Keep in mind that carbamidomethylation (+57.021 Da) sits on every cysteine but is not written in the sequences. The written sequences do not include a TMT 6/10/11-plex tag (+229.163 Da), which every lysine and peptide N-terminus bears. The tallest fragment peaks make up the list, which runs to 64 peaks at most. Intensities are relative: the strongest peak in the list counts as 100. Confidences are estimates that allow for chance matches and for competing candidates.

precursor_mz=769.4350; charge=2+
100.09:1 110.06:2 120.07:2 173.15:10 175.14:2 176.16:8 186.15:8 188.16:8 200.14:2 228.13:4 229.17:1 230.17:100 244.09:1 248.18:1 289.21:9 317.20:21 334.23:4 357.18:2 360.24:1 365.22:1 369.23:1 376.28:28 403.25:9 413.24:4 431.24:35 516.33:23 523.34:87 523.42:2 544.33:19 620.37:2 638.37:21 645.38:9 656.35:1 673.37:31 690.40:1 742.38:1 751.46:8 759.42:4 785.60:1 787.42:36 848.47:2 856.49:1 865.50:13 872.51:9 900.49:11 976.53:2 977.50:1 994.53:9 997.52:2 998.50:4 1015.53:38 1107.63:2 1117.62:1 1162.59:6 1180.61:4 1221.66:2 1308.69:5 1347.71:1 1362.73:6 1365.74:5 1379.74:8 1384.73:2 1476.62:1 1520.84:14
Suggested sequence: SNLENIDFK (near certain)
Chemical formula: C63[13C]8H114N14[15N]2O21 | Monoisotopic mass: 1536.8554 Da | From protein: Adenylosuccinate lyase (ADSL, P30566) | Protein positions: 67-75 | Taxon: Homo sapiens | Measured neutral mass: 1536.855 Da | Stretches of unproven order: none
Peak identities: 200.14: internal-NL-CO, 228.13: internal-NL, 230.17: intact tag, 244.09: internal-EN, 289.21: a1, 317.20: b1, 357.18: internal-NLE, 376.28: y1, 403.25: a2, 413.24: b2-H2O, 431.24: b2, 516.33: a3, 523.34: y2, 544.33: b3, 638.37: y3, 645.38: a4, 656.35: b4-NH3, 673.37: b4, 751.46: y4, 759.42: a5, 787.42: b5, 848.47: y5-NH3, 865.50: y5, 872.51: a6, 900.49: b6, 976.53: y6-H2O, 994.53: y6, 997.52: b7-H2O, 998.50: b7-NH3, 1015.53: b7, 1107.63: y7, 1162.59: b8, 1221.66: y8

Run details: Organism: Homo sapiens. Experimental condition: material: secretome (cell culture supernatant). The proteins had been digested by trypsin. For these measurements the instrument was Q Exactive.